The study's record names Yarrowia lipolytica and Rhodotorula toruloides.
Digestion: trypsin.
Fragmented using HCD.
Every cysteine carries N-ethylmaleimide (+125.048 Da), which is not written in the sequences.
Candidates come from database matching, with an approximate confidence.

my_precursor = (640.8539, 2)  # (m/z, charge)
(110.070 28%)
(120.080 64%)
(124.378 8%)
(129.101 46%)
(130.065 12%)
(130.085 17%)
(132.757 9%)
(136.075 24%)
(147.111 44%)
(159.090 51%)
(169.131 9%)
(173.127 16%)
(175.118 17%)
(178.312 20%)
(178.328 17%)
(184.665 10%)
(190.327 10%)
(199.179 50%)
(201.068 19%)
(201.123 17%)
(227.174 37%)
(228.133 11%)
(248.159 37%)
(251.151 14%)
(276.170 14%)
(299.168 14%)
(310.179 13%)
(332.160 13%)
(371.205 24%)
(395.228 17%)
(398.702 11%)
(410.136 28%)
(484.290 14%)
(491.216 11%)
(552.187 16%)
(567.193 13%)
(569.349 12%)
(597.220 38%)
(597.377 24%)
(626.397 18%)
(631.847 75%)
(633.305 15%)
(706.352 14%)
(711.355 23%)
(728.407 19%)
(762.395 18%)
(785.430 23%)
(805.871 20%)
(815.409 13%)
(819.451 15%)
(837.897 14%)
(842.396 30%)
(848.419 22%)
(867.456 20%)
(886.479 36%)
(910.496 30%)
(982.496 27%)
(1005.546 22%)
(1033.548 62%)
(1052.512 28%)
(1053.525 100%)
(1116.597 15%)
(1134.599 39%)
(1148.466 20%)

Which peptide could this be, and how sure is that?
RVDILMGTFTK 99%

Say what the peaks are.
mz,ion
120.080,immonium F
129.101,y1-H2O
130.085,y1-NH3
147.111,y1
248.159,y2
371.205,b3
395.228,y3
484.290,b4
597.377,b5
631.847,precursor-H2O++
728.407,b6
785.430,b7
886.479,b8
910.496,y8
1005.546,a9
1033.548,b9
1116.597,b10-H2O
1134.599,b10

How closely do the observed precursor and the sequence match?
Compared with the calculated m/z (640.8552), the error amounts to -2.0 ppm.